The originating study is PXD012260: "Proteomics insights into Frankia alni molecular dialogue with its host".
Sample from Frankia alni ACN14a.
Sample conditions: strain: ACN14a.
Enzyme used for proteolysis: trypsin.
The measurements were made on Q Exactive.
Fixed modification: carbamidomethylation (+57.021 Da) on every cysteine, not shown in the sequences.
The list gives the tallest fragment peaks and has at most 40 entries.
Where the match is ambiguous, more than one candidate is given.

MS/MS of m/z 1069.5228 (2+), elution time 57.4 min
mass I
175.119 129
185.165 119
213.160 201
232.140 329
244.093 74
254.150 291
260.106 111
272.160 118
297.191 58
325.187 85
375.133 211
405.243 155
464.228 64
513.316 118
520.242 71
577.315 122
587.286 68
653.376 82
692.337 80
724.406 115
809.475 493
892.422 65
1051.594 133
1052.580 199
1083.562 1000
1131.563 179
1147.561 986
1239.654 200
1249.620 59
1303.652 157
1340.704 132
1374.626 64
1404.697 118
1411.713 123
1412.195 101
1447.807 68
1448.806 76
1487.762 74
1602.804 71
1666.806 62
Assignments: 175.119: y1+ +R | 464.228: y4+ +AAM(+15.99) | 577.315: y5+ +L | 692.337: y6+ +D | 1147.561: y10+ | 1303.652: y12+ +GV | 1404.697: y13+ +T | 1666.806: y15+ +DF | 213.160: b2+ +VI | 587.286: b5+ +MQD | 892.422: b8+ +FTG | 513.316: y5-CH4SO+ | 1083.562: y10-CH4SO+ | 1239.654: y12-CH4SO+ | 1340.704: y13-CH4SO+ | 1487.762: y14-CH4SO+ | 1602.804: y15-CH4SO+ | 185.165: a2+ | 254.150: internal GVP | 375.133: internal MQD
Top candidate: VIMQDFTGVPCVVDLAAM(+15.99)R, 0.99
Formula: C92H152N24O28S3
Precursor error: -2.8 ppm
Explained intensity: 61%
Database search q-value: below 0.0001
Protein match: Aconitate hydratase A (acnA, Q0RP21)
Protein positions: 79-97
Organism: Frankia alni
Neutral mass: 2137.031 Da
Residues whose order the peaks leave open: V1-I2, M3-Q4, P10-V13, A16-M18